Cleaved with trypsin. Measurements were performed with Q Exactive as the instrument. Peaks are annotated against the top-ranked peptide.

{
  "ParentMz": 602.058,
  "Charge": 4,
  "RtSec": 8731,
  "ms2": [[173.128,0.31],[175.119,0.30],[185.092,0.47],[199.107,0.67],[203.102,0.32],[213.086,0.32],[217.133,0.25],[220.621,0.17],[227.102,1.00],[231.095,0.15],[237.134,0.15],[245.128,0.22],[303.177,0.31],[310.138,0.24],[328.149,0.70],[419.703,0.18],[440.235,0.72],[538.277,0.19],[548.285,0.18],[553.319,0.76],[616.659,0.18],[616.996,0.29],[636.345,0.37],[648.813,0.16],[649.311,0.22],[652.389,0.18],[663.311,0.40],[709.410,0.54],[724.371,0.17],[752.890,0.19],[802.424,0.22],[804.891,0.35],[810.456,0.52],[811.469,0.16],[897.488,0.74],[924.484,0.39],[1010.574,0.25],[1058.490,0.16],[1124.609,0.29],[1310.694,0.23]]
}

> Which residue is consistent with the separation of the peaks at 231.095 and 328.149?
Subtraction gives 97.054, which matches the residue mass of proline (P) (97.053).

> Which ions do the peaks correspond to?
175.119 y1 +R | 303.177 y2 +Q | 440.235 y3 +H | 220.621 y3++ | 553.319 y4 +L | 652.389 y5 +V | 709.410 y6 +G | 810.456 y7 +T | 897.488 y8 +S | 1010.574 y9 +L | 1124.609 y10 +N | 1310.694 y11 +W | 752.890 y13++ +GH | 802.424 y14++ +V | 924.484 y16++ +PF | 616.659 y16+++ | 231.095 b2 +ET | 328.149 b3 +P | 213.086 b2-H2O | 310.138 b3-H2O | 203.102 a2 | 199.107 int TP | 217.133 int PF-CO | 227.102 int PE | 245.128 int PF | 538.277 int PFVGH | 616.996 y16+++ M+1

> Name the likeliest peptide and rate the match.
ETPETPFVGHWNLSTGVLHQR
ID confidence: confident, 99%

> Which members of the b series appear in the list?
b2 and b3.